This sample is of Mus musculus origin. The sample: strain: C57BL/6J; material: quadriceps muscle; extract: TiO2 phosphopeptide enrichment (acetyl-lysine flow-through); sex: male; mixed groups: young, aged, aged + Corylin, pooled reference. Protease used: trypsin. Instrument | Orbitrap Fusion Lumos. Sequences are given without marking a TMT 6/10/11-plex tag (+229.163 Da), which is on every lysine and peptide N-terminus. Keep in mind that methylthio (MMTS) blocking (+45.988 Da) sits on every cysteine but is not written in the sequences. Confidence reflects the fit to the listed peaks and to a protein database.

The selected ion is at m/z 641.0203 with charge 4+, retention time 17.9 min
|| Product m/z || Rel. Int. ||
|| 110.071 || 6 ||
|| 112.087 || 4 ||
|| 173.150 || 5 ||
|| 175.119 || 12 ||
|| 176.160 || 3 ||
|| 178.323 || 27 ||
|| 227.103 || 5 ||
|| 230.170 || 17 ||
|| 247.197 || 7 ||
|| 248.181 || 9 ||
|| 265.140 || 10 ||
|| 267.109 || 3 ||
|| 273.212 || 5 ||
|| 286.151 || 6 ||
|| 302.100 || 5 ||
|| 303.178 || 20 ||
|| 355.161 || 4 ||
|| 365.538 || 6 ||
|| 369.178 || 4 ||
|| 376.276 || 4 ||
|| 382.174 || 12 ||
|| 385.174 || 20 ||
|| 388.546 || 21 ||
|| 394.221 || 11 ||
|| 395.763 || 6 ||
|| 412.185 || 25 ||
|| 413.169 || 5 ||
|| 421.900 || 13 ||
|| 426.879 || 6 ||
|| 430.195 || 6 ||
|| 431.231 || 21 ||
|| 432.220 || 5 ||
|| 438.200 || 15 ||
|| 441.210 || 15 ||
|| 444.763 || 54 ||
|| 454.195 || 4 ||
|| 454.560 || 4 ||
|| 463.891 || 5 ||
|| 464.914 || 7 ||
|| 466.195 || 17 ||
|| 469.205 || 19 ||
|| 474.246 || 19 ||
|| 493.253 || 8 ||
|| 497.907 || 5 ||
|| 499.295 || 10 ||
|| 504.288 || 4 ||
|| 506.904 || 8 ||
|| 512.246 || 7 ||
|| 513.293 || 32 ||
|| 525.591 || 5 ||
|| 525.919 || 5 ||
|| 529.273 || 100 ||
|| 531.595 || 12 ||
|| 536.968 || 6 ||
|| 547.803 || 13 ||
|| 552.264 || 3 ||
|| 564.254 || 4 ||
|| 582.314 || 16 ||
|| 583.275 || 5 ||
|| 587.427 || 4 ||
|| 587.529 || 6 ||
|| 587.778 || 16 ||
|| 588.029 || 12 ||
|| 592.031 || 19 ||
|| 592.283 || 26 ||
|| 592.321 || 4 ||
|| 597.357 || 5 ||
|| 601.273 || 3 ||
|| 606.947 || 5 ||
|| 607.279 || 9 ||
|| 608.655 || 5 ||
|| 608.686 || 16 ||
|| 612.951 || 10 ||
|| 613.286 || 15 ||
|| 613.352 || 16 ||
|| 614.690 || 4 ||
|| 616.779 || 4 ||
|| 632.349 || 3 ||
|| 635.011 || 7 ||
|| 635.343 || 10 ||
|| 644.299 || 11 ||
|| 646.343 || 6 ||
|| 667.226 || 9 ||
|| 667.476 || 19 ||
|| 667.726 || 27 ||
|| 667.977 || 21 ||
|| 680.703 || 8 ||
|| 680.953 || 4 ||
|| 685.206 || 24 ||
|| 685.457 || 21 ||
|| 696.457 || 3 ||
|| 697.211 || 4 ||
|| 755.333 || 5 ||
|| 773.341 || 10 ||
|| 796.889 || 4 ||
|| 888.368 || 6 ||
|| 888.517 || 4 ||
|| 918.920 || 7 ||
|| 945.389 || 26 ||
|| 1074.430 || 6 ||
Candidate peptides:
#1 KEGDHS(+79.97)S(+79.97)QEGDEDPEQR | 99%
Mods: phosphorylation on S6 and phosphorylation on S7; Formula: C91[13C]8H157N27[15N]2O46P2; Intensity explained: 33%; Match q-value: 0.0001; Order not shown by the fragments: E2-D4, S6-Q8
Labelled peaks:
y4: 529.27
b4++: 444.76
b5++: 513.29
y8: 945.39
y2: 303.18
whole tag: 230.17
b6-H3PO4++: 547.80
y1: 175.12
y5: 644.30
y4++: 265.14
y6: 773.34
y4-NH3: 512.25
y7: 888.37
immonium H: 110.07
y9: 1074.43
y2-NH3: 286.15
int EGD: 302.10
y6-H2O: 755.33
y3: 432.22
b4: 888.52
immonium R-NH3: 112.09
b5-H2O++: 504.29
int PEQ: 355.16
b1: 587.43